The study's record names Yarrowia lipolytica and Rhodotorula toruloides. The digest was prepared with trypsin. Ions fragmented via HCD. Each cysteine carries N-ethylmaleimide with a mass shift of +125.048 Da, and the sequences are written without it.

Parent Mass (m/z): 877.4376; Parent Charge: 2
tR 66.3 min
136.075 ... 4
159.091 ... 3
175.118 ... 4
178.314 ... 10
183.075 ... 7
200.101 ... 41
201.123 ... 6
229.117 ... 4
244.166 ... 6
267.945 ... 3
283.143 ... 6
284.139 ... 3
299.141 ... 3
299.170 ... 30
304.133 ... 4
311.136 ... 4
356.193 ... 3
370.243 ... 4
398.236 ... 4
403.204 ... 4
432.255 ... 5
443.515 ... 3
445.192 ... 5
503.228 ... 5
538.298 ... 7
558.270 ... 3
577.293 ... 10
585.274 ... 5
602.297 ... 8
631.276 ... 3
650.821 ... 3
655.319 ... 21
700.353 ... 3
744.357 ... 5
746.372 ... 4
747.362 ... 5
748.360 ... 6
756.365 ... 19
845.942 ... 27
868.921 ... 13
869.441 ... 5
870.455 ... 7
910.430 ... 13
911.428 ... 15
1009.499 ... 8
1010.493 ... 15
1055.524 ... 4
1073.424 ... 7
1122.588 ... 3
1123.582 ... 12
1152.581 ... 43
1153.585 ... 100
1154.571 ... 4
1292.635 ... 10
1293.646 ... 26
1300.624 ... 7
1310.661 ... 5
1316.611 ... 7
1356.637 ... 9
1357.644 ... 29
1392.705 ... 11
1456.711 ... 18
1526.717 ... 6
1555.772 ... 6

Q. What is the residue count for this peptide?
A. The peptide is 15 residues long.

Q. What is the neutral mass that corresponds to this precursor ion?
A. 1752.861 Da, the result of (m/z minus 1.00728) times 2.

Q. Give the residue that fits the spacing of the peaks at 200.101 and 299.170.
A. Peak-to-peak difference 99.069; matches valine (V), residue mass 99.068.

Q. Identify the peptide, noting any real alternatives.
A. AQVVGM[+15.9949]PWITPGYYR (confidence 99%)

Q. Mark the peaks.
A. 136.075 Imm-Y | 159.091 Imm-W | 175.118 y(1) | 183.075 b(2)-NH3 | 200.101 b(2) | 299.170 b(3) | 304.133 internal VGM[+15.9949] | 370.243 a(4) | 398.236 b(4) | 538.298 b(6)-CH4SO | 558.270 y(4) | 585.274 b(6)-NH3 | 602.297 b(6) | 655.319 y(5) | 756.365 y(6) | 868.921 precursor-NH3^2+ | 869.441 y(7) | 1055.524 y(8) | 1152.581 y(9) | 1292.635 y(11)-CH4SO | 1356.637 y(11)

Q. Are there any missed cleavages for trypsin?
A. There are none.

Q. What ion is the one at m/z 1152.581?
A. m/z 1152.581 is due to y(9), that is, the last 9 residues (PWITPGYYR), charge 1+.